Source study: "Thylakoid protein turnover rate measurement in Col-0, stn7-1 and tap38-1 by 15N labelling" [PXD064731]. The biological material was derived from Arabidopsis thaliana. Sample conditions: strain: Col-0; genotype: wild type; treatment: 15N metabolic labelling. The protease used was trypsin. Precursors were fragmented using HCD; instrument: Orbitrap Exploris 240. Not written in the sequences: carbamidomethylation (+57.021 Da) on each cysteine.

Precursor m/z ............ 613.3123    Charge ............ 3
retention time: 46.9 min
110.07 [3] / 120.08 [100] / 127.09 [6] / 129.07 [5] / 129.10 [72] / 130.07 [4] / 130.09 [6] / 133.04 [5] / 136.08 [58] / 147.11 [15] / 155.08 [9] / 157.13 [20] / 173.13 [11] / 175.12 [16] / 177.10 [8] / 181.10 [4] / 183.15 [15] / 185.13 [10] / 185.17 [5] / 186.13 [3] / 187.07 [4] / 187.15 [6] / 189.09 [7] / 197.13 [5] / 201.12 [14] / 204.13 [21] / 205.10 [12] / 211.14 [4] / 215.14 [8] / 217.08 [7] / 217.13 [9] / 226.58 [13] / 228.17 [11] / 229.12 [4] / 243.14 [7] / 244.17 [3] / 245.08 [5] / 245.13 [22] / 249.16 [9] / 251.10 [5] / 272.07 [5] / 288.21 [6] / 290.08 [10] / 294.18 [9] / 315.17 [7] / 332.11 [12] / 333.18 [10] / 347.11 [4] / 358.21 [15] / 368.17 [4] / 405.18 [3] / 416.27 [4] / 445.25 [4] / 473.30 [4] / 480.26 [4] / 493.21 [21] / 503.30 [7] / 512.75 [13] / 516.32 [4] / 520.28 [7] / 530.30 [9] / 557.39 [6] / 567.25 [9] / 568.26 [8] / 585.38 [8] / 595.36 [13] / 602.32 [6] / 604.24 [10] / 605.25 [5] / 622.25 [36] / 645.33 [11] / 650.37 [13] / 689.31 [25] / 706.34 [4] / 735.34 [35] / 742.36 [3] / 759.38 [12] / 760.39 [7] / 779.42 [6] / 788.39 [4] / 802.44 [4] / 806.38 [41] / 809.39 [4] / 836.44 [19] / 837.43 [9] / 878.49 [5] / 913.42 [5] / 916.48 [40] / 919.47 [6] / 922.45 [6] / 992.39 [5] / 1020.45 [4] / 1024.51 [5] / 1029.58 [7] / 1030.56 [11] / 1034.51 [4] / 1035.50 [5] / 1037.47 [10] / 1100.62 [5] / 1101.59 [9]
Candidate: IYGPITGVDYNDNQLR
P(correct): 99%
Chemical formula: C81H124N22O27
Monoisotopic mass: 1836.9006 Da
Bonds covered: 8 of 15
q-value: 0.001
Measured neutral mass: 1836.915 Da
Stretches of unproven order: I1-V8
Ion assignments: 136.08 = imm. Y, 175.12 = y1+, 249.16 = a2+, 288.21 = y2+, 416.27 = y3+, 530.30 = y4+, 645.33 = y5+, 742.36 = y6-NH3+, 759.38 = y6+, 916.48 = b9+, 922.45 = y7+, 1020.45 = y8-NH3+, 1037.47 = y8+
Probably co-isolated: KVPFISEDIALECEGK, charge 3, m/z 612.31; its peaks: 147.11 = y1+, 204.13 = y2+, 228.17 = b2+, 333.18 = y3+, 493.21 = y4+, 585.38 = b5+, 622.25 = y5+, 735.34 = y6+, 806.38 = y7+